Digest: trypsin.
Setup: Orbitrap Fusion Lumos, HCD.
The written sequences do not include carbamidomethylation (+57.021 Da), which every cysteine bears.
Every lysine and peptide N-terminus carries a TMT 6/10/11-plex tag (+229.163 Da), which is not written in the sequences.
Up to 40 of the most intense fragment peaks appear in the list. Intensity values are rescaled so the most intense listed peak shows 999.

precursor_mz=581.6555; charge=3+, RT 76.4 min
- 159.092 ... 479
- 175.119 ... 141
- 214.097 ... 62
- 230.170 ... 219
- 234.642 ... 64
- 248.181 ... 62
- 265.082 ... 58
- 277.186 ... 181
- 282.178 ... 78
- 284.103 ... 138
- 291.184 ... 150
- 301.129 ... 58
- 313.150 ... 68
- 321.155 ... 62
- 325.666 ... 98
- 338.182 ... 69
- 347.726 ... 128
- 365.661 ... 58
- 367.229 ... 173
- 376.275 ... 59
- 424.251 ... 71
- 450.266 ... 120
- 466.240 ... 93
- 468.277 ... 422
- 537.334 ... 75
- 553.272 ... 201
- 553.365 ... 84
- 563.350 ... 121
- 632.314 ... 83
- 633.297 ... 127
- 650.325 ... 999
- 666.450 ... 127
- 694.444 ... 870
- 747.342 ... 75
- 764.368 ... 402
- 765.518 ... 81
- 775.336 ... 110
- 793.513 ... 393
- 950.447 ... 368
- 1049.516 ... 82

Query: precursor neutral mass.
1741.945 Da, found by subtracting 1.00728 from the m/z and multiplying the difference by 3.

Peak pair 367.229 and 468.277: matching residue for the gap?
They sit 101.048 apart, and that matches threonine (T) (residue mass 101.048).

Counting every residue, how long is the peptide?
Its length is 12 residues.

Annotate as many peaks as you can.
175.119 y1
338.182 y2
466.240 y3
553.272 y4
650.325 y5
325.666 y5++
764.368 y6
950.447 y7
1049.516 y8
367.229 b1
468.277 b2
234.642 b2++
291.184 b3++
694.444 b4
347.726 b4++
793.513 b5
321.155 y2-NH3
632.314 y5-H2O
633.297 y5-NH3
747.342 y6-NH3
450.266 b2-H2O
563.350 b3-H2O
282.178 b3-H2O++
553.365 a3
666.450 a4
765.518 a5
301.129 WN internal
313.150 PSQ internal
159.092 imm(W)
230.170 whole tag

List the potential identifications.
HTLLVWNPSQYR [near certain]

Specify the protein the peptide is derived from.
Solute carrier family 15 member 1 (Slc15a1, Q9JIP7), residues 461 to 472 (shared; other genes: 1).

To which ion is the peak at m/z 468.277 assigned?
The peak at m/z 468.277 is b2: the first 2 residues (HT), charge 1+.

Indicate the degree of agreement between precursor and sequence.
The calculated m/z equals 581.6562; accordingly, the error equals -1.2 ppm.

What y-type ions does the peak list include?
y1, y2, y3, y4, y5, y6, y7 and y8.